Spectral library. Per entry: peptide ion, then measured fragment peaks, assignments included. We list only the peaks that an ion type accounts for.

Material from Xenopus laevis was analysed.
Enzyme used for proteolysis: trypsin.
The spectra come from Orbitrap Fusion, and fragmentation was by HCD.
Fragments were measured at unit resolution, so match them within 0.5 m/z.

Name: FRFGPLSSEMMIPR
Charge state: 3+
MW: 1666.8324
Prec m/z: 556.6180
Peak m/z | Relative intensity [%] | label
:--- | :--- | :---
647.29 | 100 | y5
516.30 | 78 | y4
272.14 | 71 | y2
120.15 | 49 | immonium F
175.11 | 49 | y1
508.25 | 46 | b4
648.32 | 41 | y5 isotope
385.28 | 40 | y3
1021.46 | 39 | b9
776.44 | 38 | y6
863.50 | 34 | y7
517.30 | 34 | y4 isotope
303.31 | 32 | b5++
950.52 | 31 | y8
1022.41 | 29 | b9 isotope
718.43 | 23 | b6
761.30 | 22 | y13++
892.37 | 19 | b8
864.34 | 18 | y7 isotope
1152.72 | 5 | b10
Assignment confidence: near certain, 99%

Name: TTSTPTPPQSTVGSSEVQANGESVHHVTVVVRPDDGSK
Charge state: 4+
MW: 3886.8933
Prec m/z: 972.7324
Peak m/z | Relative intensity [%] | label
:--- | :--- | :---
1100.61 | 100 | y32+++
1166.87 | 45 | y34+++
1052.19 | 36 | y20++
1016.69 | 33 | y19++
373.21 | 29 | b4-H2O
1116.27 | 27 | y21++
203.04 | 23 | b2
1345.89 | 19 | y26++
955.57 | 17 | y9-NH3
175.16 | 17 | a2
866.63 | 12 | y16++
589.25 | 11 | b6
391.22 | 11 | b4
571.30 | 11 | b6-H2O
272.18 | 10 | b3-H2O
1273.79 | 10 | y24++
291.27 | 8 | y3
406.23 | 7 | y4
1408.72 | 7 | y13
1230.37 | 7 | y23++
374.21 | 6 | b4-H2O isotope
561.30 | 6 | a6
Assignment confidence: near certain, 99%

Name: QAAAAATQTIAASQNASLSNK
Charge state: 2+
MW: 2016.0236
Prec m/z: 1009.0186
Peak m/z | Relative intensity [%] | label
:--- | :--- | :---
861.28 | 100 | y8
1533.79 | 58 | y15
1090.47 | 56 | y11
199.94 | 52 | b2
342.06 | 42 | b4
1019.65 | 40 | y10
1534.79 | 38 | y15 isotope
948.48 | 38 | y9
1304.66 | 35 | y13
1432.89 | 32 | y14
1203.54 | 31 | y12
Assignment confidence: near certain, 99%

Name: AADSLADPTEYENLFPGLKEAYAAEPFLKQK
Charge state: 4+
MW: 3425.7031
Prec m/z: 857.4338
Peak m/z | Relative intensity [%] | label
:--- | :--- | :---
895.71 | 100 | y16++
760.48 | 51 | y6
1293.37 | 49 | y22++
928.64 | 47 | y24+++
1082.71 | 38 | y19++
1228.91 | 36 | y21++
969.29 | 35 | y17++
960.69 | 35 | y8
761.46 | 29 | y6 isotope
143.06 | 27 | b2
258.10 | 25 | b3
136.04 | 24 | immonium Y
1031.51 | 24 | y9
819.59 | 21 | b15++ or y21+++
458.16 | 17 | b5
327.16 | 16 | b4-H2O
529.28 | 15 | b6
345.05 | 15 | b4
1147.43 | 15 | y20++
380.87 | 14 | y6++
120.22 | 13 | immonium F
1138.20 | 12 | y20-H2O++
275.12 | 11 | y2
Assignment confidence: near certain, 99%

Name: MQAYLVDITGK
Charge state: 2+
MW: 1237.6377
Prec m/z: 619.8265
Peak m/z | Relative intensity [%] | label
:--- | :--- | :---
260.06 | 100 | b2
979.50 | 94 | y9
331.14 | 59 | b3
632.35 | 53 | y6
745.39 | 49 | y7
305.18 | 47 | y3
908.42 | 46 | y8
533.21 | 40 | y5
243.08 | 39 | b2-NH3
909.41 | 31 | y8 isotope
418.20 | 31 | y4
136.08 | 24 | immonium Y
129.12 | 22 | y1-H2O
746.47 | 19 | y7 isotope
534.21 | 18 | y5 isotope
633.40 | 17 | y6 isotope
204.11 | 17 | y2
1090.56 | 17 | y10-NH3
147.02 | 17 | y1
419.19 | 10 | y4 isotope
1107.62 | 6 | y10
890.33 | 6 | y8-H2O
Assignment confidence: near certain, 99%